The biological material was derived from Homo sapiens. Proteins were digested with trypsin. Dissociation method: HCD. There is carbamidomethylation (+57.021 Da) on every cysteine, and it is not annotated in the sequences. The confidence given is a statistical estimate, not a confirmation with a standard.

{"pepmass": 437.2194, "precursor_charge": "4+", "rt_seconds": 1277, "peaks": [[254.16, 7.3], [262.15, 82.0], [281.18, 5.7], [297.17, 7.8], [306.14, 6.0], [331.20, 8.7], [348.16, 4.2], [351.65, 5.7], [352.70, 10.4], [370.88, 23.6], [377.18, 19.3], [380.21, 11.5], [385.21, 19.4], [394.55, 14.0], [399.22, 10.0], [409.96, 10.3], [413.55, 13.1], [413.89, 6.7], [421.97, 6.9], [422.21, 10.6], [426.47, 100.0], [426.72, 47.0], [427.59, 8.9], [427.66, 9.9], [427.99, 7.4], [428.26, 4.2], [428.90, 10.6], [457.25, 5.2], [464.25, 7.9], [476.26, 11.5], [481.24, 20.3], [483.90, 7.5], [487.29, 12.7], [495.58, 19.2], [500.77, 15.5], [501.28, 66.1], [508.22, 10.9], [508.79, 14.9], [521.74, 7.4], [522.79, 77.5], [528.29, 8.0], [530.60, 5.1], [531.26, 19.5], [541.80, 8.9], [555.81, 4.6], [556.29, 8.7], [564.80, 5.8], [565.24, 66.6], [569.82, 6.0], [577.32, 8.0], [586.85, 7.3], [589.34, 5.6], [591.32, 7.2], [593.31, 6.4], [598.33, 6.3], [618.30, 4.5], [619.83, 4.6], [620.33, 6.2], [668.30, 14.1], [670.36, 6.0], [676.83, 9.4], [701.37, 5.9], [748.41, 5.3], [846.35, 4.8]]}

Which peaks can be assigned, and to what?
y2 = 262.15, y3 = 377.18, y4 = 508.22, y5 = 565.24, y6++ = 351.65, y8 = 846.35, y10++ = 521.74, y10+++ = 348.16, y13++ = 676.83, y14+++ = 483.90, b2 = 297.17, b6++ = 352.70, b10++ = 522.79, b11++ = 591.32, b11+++ = 394.55, b12++ = 619.83, b12+++ = 413.55, b14+++ = 495.58, b5-NH3 = 531.26, int(RP) = 254.16, b12++ 13C = 620.33

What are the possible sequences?
- (+43.01)-PRPPGRPVSGHGMDSR - 0.99

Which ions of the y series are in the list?
y2, y3, y4, y5, y6, y8, y10, y13 and y14.